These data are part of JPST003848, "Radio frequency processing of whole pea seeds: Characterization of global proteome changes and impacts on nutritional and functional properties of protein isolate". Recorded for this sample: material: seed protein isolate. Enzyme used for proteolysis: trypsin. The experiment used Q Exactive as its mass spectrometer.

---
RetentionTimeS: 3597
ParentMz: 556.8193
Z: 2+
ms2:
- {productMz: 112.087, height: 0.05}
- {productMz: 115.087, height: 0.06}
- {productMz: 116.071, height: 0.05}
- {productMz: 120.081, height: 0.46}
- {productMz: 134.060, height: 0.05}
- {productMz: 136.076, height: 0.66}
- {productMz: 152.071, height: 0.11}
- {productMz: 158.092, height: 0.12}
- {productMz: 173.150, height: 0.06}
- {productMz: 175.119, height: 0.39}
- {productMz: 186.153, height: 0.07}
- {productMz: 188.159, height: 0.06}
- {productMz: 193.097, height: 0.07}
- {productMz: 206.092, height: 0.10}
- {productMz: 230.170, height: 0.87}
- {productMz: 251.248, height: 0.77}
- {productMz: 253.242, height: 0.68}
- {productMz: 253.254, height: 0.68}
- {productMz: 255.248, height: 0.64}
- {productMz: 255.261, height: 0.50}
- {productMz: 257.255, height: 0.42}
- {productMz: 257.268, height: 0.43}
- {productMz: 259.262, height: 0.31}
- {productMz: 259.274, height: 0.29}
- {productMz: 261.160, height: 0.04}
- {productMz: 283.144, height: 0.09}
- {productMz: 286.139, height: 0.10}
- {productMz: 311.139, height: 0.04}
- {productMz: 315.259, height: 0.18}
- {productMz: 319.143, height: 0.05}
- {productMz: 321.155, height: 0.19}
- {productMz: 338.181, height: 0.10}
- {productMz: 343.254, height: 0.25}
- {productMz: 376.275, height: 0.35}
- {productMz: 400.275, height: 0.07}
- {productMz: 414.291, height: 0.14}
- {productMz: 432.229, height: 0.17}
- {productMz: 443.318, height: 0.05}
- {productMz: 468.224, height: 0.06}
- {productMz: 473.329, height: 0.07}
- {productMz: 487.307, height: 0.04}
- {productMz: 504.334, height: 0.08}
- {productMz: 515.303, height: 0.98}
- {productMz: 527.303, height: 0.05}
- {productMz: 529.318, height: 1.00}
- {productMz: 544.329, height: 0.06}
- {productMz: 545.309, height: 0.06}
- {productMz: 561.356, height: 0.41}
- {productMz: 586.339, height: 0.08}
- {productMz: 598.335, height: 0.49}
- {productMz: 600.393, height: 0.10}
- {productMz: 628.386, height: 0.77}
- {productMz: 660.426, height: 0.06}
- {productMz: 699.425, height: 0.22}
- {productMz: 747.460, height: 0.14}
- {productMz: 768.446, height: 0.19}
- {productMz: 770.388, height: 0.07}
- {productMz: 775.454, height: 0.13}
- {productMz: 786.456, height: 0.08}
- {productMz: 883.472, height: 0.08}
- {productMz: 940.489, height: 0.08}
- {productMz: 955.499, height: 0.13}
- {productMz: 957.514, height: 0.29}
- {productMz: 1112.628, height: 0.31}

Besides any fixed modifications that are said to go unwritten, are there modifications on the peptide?
Yes, the peptide is modified: a TMT 6/10/11-plex tag on the N-terminus.

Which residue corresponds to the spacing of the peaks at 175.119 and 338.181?
The difference is 163.062, which corresponds to tyrosine (Y), residue mass 163.063.

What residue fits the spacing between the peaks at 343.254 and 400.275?
Difference 57.021, in line with glycine (G) (residue mass 57.021).

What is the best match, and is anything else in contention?
#1 [TMT6plex]-LGDLFYR | 99%

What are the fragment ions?
112.087 is R-NH3 immonium | 120.081 is F immonium | 136.076 is Y immonium | 158.092 is y(1)-NH3 | 175.119 is y(1) | 230.170 is cleaved tag | 286.139 is int GDL | 315.259 is a(1) | 321.155 is y(2)-NH3 | 338.181 is y(2) | 343.254 is b(1) | 400.275 is b(2) | 468.224 is y(3)-NH3 | 487.307 is a(3) | 515.303 is b(3) | 598.335 is y(4) | 600.393 is a(4) | 628.386 is b(4) | 747.460 is a(5) | 770.388 is y(6) | 775.454 is b(5) | 1112.628 is precursor

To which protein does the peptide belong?
V-type proton ATPase catalytic subunit A (KIW84_076861, A0A9D4VYX9, Pisum sativum), residues 578 to 584 (not unique: other genes encoding it, 1).

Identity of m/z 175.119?
mz=175.119; ion=y(1); description=the last residue (R), charge 1+